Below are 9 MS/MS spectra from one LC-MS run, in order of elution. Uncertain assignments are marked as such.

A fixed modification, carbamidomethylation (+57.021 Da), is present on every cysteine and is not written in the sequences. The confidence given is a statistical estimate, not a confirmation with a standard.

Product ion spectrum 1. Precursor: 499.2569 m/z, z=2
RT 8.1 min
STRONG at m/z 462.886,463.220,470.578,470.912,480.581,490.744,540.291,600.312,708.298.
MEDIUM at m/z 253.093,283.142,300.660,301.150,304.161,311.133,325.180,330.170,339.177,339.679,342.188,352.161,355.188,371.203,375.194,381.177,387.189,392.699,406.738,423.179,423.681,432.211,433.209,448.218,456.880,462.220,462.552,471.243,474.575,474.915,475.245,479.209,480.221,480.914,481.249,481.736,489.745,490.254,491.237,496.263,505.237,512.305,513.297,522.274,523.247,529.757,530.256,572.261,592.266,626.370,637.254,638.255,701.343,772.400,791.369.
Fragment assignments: none
Top hit: no peptide assigned

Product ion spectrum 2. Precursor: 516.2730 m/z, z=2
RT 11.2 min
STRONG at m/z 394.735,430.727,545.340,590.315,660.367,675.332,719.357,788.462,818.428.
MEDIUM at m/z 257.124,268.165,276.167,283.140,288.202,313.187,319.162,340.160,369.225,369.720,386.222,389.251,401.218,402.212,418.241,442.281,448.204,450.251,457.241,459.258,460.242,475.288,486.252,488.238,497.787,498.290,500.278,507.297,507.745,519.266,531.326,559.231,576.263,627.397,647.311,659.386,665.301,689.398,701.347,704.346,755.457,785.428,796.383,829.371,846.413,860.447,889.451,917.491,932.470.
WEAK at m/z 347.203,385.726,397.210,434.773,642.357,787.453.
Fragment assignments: none
Top hit: unknown

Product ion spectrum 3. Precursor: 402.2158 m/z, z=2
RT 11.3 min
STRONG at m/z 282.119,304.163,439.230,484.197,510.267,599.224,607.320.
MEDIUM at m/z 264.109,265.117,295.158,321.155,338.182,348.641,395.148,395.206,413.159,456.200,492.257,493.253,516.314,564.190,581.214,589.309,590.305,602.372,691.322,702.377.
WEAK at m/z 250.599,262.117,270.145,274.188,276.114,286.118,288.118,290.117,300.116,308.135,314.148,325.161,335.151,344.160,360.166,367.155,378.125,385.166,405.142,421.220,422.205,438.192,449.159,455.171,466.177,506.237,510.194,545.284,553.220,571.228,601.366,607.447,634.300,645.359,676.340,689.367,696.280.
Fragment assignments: 274.19 y2; 516.31 y4; 645.36 y5; 702.38 y6; 288.12 b3
Top hit: TGEIEVR
Confidence: 50%
Probably co-isolated: GHSMADPATYR/3 at m/z 402.52, with 282.12 b3; 338.18 y2; 413.16 b4; 439.23 y3; 484.20 b5; 510.27 y4; 599.22 b6; 607.32 y5; 696.28 b7

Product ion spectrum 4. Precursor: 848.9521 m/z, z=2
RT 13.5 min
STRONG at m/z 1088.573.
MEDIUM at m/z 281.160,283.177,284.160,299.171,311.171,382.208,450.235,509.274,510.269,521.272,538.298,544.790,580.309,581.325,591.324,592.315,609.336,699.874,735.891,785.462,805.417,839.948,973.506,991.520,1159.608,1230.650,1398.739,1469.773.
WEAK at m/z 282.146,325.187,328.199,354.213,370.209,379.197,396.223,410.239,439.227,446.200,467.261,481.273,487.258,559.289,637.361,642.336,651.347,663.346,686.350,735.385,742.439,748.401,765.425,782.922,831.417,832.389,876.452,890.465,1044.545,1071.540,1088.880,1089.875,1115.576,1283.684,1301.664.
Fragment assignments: none
Top hit: no peptide assigned

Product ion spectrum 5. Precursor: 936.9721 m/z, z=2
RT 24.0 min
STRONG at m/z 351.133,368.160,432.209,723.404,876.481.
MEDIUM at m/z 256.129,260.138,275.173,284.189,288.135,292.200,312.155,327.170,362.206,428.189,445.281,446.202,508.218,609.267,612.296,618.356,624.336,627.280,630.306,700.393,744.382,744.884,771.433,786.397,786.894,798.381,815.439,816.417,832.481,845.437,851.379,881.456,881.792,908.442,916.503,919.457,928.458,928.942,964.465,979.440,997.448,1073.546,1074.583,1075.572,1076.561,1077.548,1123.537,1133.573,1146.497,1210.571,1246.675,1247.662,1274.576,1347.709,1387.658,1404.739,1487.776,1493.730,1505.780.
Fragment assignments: none
Top hit: not identified

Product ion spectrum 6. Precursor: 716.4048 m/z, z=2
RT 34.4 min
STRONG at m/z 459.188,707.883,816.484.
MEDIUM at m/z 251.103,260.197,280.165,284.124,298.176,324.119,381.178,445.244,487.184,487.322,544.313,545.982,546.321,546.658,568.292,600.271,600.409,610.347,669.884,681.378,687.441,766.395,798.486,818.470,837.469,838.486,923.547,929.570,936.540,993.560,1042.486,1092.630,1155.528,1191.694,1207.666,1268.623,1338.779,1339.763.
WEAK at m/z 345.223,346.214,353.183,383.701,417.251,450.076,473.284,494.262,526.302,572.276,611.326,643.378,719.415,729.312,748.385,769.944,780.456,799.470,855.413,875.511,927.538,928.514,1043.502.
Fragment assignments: none
Top hit: no reliable match
Some peaks fit a peptide that may have been co-isolated: ETAPLPTVFVVGVGVAHQGLR/3 at m/z 716.40, with 345.22 y3; 473.28 y4; 681.38 y6; 837.47 y8; 936.54 y9; 993.56 y10; 1092.63 y11; 1191.69 y12

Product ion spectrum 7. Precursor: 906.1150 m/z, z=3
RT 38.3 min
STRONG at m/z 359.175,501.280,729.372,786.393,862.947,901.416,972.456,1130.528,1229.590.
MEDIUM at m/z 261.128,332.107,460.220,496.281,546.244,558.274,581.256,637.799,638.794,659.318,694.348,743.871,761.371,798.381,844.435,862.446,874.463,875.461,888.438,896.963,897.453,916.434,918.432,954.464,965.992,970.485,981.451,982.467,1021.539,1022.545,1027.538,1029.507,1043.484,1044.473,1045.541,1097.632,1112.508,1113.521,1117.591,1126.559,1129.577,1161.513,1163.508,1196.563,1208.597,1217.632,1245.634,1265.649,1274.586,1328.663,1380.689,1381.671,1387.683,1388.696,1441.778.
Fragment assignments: none
Top hit: unknown

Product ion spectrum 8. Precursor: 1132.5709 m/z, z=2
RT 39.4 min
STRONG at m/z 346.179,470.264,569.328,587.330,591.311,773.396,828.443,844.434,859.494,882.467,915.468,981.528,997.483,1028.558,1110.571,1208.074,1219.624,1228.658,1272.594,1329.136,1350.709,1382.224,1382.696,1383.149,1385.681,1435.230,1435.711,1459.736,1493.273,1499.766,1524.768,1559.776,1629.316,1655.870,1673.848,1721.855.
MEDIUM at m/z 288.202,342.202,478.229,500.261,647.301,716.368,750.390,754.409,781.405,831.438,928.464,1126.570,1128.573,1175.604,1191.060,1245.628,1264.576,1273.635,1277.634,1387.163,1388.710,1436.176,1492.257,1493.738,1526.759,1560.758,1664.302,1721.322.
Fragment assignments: none
Top hit: unidentified

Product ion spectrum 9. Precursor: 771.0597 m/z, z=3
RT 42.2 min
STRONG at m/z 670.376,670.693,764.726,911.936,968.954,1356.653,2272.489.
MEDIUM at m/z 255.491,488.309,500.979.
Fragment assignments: none
Top hit: unidentified

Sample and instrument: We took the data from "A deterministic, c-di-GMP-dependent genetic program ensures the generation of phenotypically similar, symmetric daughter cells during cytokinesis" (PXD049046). Material from Myxococcus xanthus was analysed. Conditions of this sample: material: cells; treatment: biotin 100 µM and cephalexin 35 µg/ml; time: 4 h; medium: 1% CTT liquid medium; extract: streptavidin enrichment of biotinylated proteins, on-bead tryptic digest. The protein sample was treated with trypsin for digestion. For these measurements the instrument was Orbitrap Exploris 480 and fragmentation was done by HCD.